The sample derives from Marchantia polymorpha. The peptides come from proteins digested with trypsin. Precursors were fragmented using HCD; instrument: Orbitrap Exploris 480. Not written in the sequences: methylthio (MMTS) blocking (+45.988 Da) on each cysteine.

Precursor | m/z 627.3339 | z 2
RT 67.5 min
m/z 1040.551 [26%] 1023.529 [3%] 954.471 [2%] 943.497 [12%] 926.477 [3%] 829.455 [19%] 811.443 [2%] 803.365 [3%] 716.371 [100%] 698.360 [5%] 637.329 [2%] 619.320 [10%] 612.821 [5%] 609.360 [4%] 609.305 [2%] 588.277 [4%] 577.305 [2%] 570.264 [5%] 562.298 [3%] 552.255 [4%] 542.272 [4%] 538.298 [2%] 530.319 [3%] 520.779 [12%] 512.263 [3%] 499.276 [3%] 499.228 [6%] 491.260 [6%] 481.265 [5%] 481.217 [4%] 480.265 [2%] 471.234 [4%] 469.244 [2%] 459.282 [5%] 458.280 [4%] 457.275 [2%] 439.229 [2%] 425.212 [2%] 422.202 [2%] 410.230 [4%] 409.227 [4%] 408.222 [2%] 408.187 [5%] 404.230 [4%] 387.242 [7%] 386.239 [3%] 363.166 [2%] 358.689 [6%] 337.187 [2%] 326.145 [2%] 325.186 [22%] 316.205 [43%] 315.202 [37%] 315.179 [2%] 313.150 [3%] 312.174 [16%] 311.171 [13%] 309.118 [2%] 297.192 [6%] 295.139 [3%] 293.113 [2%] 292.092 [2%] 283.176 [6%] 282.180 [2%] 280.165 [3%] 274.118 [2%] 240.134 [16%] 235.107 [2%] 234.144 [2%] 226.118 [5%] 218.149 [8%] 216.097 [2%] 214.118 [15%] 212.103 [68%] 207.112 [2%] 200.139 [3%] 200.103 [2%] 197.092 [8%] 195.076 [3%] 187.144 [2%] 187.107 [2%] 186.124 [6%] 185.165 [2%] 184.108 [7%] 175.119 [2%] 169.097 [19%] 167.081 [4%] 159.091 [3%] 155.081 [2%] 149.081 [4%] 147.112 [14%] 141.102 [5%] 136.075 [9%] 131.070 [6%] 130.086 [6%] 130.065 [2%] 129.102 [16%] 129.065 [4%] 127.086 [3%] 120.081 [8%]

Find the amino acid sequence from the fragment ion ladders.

The precursor at m/z 627.3339, charge 2+, has a neutral mass of 1252.653 Da.

y series, C-terminal residue first, counted from water plus a proton (19.018):
y1 147.112: +128.094 = K
y2 218.149: +71.037 = A
y3 404.230: +186.081 = W
y4 491.260: +87.030 = S
y5 562.298: +71.038 = A
y6 619.320: +57.022 = G
y7 716.371: +97.051 = P
y8 829.455: +113.084 = L/I
y9 943.497: +114.042 = N
y10 1040.551: +97.054 = P
MH+ exceeds the last y ion by 213.11, corresponding to a gap that may be G + R, or N + V (this step gives no order)

Take a proton (1.007) as the start and read the b series from the N-terminus:
b2 214.118: +213.111 = a gap that may be G + R, or N + V (this step gives no order)
b3 311.171: +97.053 = P
b4 425.212: +114.041 = N
b5 538.298: +113.086 = L/I

These steps get as far as (213.111 Da)PNLPGASWAK, leaving the gaps open. L is written for L/I.

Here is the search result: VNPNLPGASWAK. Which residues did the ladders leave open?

The gap of 213.111 is VN, calculated 213.111.
The whole peptide comes to 1252.656 Da, against 1252.653 measured.

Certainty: 99%
Matched peaks:
| m/z | ion |
|---|---|
| 147.112 | y1+ |
| 218.149 | y2+ |
| 404.230 | y3+ |
| 491.260 | y4+ |
| 562.298 | y5+ |
| 619.320 | y6+ |
| 716.371 | y7+ |
| 358.689 | y7++ |
| 829.455 | y8+ |
| 943.497 | y9+ |
| 1040.551 | y10+ |
| 520.779 | y10++ |
| 214.118 | b2+ |
| 311.171 | b3+ |
| 425.212 | b4+ |
| 538.298 | b5+ |
| 129.102 | y1-H2O+ |
| 130.086 | y1-NH3+ |
| 200.139 | y2-H2O+ |
| 698.360 | y7-H2O+ |
| 811.443 | y8-H2O+ |
| 926.477 | y9-NH3+ |
| 1023.529 | y10-NH3+ |
| 512.263 | y10-NH3++ |
| 197.092 | b2-NH3+ |
| 408.187 | b4-NH3+ |
| 186.124 | a2+ |
| 283.176 | a3+ |
| 216.097 | internal GAS |
| 226.118 | internal PGA |
| 313.150 | internal PGAS |
| 325.186 | internal PNL |
| 326.145 | internal NPN |
| 439.229 | internal NPNL |
| 499.228 | internal PGASW |
| 570.264 | internal PGASWA |
| 159.091 | imm W |